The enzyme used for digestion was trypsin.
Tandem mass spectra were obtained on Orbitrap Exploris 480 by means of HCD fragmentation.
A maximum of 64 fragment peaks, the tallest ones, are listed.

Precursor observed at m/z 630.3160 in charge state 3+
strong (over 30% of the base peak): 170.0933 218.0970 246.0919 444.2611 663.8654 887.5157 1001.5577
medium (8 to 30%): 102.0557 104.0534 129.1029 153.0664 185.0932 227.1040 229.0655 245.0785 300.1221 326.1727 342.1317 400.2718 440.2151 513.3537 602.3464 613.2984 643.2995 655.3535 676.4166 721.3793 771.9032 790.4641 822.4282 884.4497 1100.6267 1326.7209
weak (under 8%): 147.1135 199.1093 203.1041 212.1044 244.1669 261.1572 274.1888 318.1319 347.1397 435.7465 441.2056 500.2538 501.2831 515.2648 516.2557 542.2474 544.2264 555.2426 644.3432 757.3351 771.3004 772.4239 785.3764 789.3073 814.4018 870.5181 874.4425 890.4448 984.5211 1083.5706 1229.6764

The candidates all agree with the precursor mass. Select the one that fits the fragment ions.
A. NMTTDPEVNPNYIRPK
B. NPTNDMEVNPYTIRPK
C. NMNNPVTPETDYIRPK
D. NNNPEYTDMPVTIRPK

A
Matched b and y ion counts: 20 for A, 5 for B, 7 for C and 4 for D.

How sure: very high, 99%
Assigned peaks:
| m/z | ion |
|---|---|
| 147.11 | y(1) |
| 244.17 | y(2) |
| 400.27 | y(3) |
| 513.35 | y(4) |
| 676.42 | y(5) |
| 790.46 | y(6) |
| 887.52 | y(7) |
| 444.26 | y(7) 2+ |
| 1001.56 | y(8) |
| 501.28 | y(8) 2+ |
| 1100.63 | y(9) |
| 1229.68 | y(10) |
| 1326.72 | y(11) |
| 663.87 | y(11) 2+ |
| 721.38 | y(12) 2+ |
| 771.90 | y(13) 2+ |
| 822.43 | y(14) 2+ |
| 246.09 | b(2) |
| 347.14 | b(3) |
| 789.31 | b(7) |
| 129.10 | y(1)-H2O |
| 435.75 | y(7)-NH3 2+ |
| 655.35 | y(11)-NH3 2+ |
| 229.07 | b(2)-NH3 |
| 771.30 | b(7)-H2O |
| 218.10 | a(2) |
| 185.09 | internal TT-H2O |
| 199.11 | internal PE-CO |
| 203.10 | internal TT |
| 212.10 | internal NP |
| 227.10 | internal PE |
| 300.12 | internal TTD-H2O |
| 318.13 | internal TTD |
| 326.17 | internal PEV |
| 342.13 | internal DPE |
| 440.22 | internal PEVN |
| 102.06 | E immonium |
| 104.05 | M immonium |